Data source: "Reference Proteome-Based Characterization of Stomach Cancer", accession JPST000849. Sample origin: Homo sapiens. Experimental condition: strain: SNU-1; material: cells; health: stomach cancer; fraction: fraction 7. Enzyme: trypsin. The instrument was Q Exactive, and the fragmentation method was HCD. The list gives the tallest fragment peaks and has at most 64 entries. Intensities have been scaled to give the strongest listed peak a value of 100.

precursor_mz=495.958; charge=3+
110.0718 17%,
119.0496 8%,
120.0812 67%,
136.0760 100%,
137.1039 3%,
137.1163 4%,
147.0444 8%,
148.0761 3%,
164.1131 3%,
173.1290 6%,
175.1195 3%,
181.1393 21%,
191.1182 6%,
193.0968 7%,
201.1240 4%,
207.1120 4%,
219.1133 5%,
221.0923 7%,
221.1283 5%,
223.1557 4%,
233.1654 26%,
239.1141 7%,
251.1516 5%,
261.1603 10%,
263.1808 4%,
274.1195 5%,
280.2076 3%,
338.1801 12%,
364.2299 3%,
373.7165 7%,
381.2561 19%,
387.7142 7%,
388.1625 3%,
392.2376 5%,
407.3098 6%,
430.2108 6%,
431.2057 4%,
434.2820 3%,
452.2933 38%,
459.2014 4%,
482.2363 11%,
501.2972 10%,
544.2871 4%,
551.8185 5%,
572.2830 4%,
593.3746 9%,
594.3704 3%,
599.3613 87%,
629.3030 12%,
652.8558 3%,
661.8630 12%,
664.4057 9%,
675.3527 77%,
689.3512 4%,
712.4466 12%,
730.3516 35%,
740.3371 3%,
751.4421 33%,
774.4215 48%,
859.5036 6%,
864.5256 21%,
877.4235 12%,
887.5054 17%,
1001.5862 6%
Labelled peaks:
181.1393,y1 +R[+6.0201]
280.2076,y2 +V
381.2561,y3 +T
452.2933,y4 +A
599.3613,y5 +F
712.4466,y6 +I
392.2376,b3 +TQR[+6.0201]
675.3527,b6 +PAD
338.1801,b6++
774.4215,b7 +V
387.7142,b7++
887.5054,b8 +I
164.1131,y1-NH3
263.1808,y2-NH3
364.2299,y3-NH3
434.2820,y4-H2O
173.1290,TV-CO internal
191.1182,FA-CO internal
201.1240,TV internal
219.1133,FA internal
233.1654,IF-CO internal
261.1603,IF internal
120.0812,Imm-F
Rank 1: TQR[+6.0201]PADVIFATVR[+6.0201] [almost certain]
Monoisotopic mass: 1484.8502 Da
Matched intensity: 53%
Residues whose order the peaks leave open: T1-R3, P4-D6